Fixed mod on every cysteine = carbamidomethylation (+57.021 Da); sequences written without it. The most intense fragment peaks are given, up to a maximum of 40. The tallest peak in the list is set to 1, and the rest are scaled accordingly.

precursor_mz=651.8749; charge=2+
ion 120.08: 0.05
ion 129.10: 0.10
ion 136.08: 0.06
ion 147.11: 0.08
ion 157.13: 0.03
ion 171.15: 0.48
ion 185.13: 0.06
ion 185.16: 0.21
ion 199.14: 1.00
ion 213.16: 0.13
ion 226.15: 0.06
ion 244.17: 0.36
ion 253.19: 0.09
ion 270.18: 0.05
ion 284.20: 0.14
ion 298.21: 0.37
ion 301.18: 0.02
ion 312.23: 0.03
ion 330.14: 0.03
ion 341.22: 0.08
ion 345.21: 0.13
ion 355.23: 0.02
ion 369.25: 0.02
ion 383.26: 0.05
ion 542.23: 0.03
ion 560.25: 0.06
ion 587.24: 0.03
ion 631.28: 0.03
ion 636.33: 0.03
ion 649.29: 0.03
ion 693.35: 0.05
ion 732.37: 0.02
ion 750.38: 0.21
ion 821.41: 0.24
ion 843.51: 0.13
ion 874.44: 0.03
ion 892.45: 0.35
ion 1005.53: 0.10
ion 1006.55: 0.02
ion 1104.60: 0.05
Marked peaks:
y1: 147.11
y2: 244.17
y3: 345.21
y6: 636.33
y7: 693.35
y8: 750.38
y9: 821.41
y10: 892.45
y11: 1005.53
y12: 1104.60
b2: 199.14
b3: 298.21
y1-H2O: 129.10
y2-H2O: 226.15
y8-H2O: 732.37
y10-H2O: 874.44
a2: 171.15
internal IA-CO: 157.13
internal IA: 185.13
internal VI-CO: 185.16
internal VI: 213.16
internal VIA: 284.20
internal VVI: 312.23
internal VIAA: 355.23
internal VVIA: 383.26
imm F: 120.08
Potential peptides:
* VVVIAAGGGSFTPK (99%)
Modifications: none
Formula: C60H99N15O17
Theoretical neutral mass: 1301.7343 Da
Precursor error: +0.7 ppm
Explained intensity: 87%
Cleavages seen: 10 of 13
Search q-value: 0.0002
Observed mass: 1301.735 Da

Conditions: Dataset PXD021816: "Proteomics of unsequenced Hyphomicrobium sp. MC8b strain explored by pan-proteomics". Origin (species): Hyphomicrobium sp. MC8b. Sample details: strain: MC8b; material: cells; medium: mineral minimal medium; time: exponential phase; genome: PRJEB40967. Proteolysis: trypsin. The instrument was Q Exactive HF.